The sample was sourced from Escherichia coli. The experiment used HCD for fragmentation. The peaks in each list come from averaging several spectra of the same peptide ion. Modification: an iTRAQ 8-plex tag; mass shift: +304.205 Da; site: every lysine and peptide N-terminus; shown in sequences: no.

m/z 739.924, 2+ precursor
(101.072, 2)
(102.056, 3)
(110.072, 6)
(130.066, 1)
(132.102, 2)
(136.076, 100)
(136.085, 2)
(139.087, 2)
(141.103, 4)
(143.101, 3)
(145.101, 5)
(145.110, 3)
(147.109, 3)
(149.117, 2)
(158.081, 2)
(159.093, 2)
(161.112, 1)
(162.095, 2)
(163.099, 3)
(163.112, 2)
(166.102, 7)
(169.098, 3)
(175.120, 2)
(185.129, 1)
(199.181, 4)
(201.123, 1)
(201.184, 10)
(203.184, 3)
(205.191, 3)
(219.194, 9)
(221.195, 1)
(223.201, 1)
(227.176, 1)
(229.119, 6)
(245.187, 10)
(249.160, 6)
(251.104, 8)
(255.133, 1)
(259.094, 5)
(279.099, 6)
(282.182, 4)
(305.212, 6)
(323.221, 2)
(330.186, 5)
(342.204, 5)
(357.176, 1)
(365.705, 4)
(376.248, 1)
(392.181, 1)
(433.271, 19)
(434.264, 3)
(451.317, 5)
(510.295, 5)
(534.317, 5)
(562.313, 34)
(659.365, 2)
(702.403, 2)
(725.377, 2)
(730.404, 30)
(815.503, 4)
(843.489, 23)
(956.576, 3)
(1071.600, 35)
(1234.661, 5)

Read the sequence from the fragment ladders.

The 2+ precursor at m/z 739.924 corresponds to a neutral mass of 1477.833 Da.

b-ion series, N-terminus onward, starting at 1.007 (a proton):
b1 433.271: +432.264 = Q with the terminal +304.21
b2 562.313: +129.042 = E
b3 659.365: +97.052 = P
b4 730.404: +71.039 = A
b5 843.489: +113.085 = L/I
b6 956.576: +113.087 = L/I
b7 1071.600: +115.024 = D
b8 1234.661: +163.061 = Y
Delta (MH+ - H2O - last b): 226.17 = tentatively L/I + L/I

Result: QEPALLDY(226.17 Da), incomplete where a mass is shown. Mass does not tell L from I, so L stands for either.

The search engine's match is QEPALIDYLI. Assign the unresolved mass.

226.17 = LI (calculated 226.168)
Peptide mass: 1477.834 Da (calculated).

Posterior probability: 99%
Matched peaks: 132.102 [y1], 245.187 [y2], 433.271 [b1], 562.313 [b2], 659.365 [b3], 730.404 [b4], 843.489 [b5], 956.576 [b6], 1071.600 [b7], 1234.661 [b8], 227.176 [y2-18], 534.317 [a2], 702.403 [a4], 815.503 [a5], 141.103 [int(PA-28)], 169.098 [int(PA)], 185.129 [int(AL)], 201.123 [int(ID-28)], 229.119 [int(ID)], 251.104 [int(DY-28)], 279.099 [int(DY)], 282.182 [int(PAL)], 342.204 [int(LID)], 392.181 [int(IDY)], 510.295 [int(PALID)], 101.072 [imm. Q], 102.056 [imm. E], 136.076 [imm. Y], 305.212 [tag ion]